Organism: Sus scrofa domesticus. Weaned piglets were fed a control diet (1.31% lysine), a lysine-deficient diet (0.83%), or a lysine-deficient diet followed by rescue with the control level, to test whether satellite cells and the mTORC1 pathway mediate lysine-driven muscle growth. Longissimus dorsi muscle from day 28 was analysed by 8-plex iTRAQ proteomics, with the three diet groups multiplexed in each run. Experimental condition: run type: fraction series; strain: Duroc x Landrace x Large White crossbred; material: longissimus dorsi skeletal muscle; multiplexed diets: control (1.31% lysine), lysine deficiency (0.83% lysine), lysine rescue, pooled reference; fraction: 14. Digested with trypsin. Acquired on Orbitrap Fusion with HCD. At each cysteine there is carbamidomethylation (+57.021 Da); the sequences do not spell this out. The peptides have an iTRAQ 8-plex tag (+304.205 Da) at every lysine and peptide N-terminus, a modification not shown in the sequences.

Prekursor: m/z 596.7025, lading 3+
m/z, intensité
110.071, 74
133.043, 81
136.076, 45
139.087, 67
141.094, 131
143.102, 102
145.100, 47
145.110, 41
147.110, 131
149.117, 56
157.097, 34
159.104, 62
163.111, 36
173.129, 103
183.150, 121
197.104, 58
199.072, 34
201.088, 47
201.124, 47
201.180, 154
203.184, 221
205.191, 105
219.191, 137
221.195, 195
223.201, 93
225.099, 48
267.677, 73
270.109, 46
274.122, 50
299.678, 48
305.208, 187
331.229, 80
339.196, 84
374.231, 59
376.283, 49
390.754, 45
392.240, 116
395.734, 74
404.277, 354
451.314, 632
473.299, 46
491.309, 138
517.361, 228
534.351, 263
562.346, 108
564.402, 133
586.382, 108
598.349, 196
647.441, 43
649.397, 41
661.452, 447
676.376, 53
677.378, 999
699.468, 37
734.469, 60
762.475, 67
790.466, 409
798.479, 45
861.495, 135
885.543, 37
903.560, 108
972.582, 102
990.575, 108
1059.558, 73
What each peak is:
immonium H: 110.071
immonium C(cam): 133.043
y3 2+: 331.229
a1: 376.283
b1: 404.277
y1: 451.314
y6-NH3 2+: 491.309
b2: 517.361
y2: 564.402
a3: 649.397
y3: 661.452
b4: 790.466
y5: 885.543
b5: 903.560
b6-H2O: 972.582
b6: 990.575
Call: VICILSHPIK - secure, 99%
Chemical formula: C68[13C]14H142N20[15N]2O19S | Mass error: -5.4 ppm | Matched intensity: 37% | Bond coverage: 8 of 9 | Measured neutral mass: 1787.086 Da | Order not shown by the fragments: C3-I4